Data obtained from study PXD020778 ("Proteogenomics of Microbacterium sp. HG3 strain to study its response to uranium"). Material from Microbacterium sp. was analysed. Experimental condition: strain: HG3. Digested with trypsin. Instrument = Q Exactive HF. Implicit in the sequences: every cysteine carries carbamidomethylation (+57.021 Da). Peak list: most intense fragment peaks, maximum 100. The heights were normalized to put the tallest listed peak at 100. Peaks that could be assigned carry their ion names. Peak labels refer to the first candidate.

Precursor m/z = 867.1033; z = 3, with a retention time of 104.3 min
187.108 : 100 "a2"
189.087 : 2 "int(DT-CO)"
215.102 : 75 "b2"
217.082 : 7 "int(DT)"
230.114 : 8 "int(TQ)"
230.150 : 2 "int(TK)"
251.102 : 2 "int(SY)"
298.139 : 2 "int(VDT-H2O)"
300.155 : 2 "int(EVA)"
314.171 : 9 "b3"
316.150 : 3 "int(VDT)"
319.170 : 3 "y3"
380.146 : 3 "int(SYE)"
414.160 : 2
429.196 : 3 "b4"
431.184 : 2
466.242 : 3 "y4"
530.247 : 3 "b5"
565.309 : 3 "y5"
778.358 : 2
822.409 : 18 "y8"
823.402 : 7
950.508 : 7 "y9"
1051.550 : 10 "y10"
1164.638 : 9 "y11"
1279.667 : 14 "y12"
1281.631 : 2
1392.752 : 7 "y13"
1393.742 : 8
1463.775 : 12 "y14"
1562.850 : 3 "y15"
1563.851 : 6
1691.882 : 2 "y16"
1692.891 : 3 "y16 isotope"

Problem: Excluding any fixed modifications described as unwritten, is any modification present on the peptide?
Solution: No, there is none to report.

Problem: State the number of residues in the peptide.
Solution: A total of 24 residues.

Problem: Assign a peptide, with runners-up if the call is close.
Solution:
  DVVDTQSYEVALDLTKGAEVFGSR - 99%

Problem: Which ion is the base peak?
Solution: The peak at m/z 187.108 is assigned to a2, which represents the first 2 residues (DV), charge 1+, minus CO.

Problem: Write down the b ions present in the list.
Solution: b2, b3, b4 and b5.

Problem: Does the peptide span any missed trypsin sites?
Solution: 1, located after K16.

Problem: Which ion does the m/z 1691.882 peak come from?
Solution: What appears at m/z 1691.882 is y16, namely the last 16 residues (EVALDLTKGAEVFGSR), charge 1+.